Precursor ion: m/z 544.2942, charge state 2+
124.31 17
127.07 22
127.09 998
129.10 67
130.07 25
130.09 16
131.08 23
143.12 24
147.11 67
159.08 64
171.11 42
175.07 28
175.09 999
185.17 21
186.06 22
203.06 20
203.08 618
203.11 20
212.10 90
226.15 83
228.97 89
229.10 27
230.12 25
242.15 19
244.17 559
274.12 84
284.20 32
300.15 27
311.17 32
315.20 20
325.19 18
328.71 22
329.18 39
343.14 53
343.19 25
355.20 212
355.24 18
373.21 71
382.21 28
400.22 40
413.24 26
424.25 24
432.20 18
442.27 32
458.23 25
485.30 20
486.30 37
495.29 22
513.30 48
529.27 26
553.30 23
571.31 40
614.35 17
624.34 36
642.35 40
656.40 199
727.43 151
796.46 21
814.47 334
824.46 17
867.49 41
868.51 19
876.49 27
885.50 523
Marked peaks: y1 at 147.11 | y2 at 244.17 | y3 at 373.21 | y4 at 486.30 | y6 at 656.40 | y6++ at 328.71 | y7 at 727.43 | y8 at 814.47 | y9 at 885.50 | b2 at 203.08 | b3 at 274.12 | b5 at 432.20 | y1-H2O at 129.10 | y1-NH3 at 130.09 | y2-H2O at 226.15 | y3-H2O at 355.20 | y8-H2O at 796.46 | y9-H2O at 867.49 | b4-H2O at 343.14 | a2 at 175.09 | internal-AS-CO at 131.08 | internal-LG-CO at 143.12 | internal-AS at 159.08 | internal-LG at 171.11 | internal-ASA-H2O at 212.10 | internal-ASA at 230.12 | internal-ALG at 242.15 | internal-LGL at 284.20 | internal-GLE at 300.15 | internal-SALG at 329.18 | internal-LGLE at 413.24
Top candidate: AMASALGLEPK
Estimated confidence: 0.99
Other candidates: -
Calculated mass: 1086.5743 Da
Error: -0.4 ppm
Explained intensity: 71%
Bond coverage: 8 of 10
Order taken from the database: A1-M2, L6-G7

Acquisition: Experimental condition: organism: Metallosphaera javensis; material: whole cells; treatment: none (host monoculture). Enzyme used for proteolysis: trypsin. Recorded with HCD fragmentation (instrument: Orbitrap Exploris 480).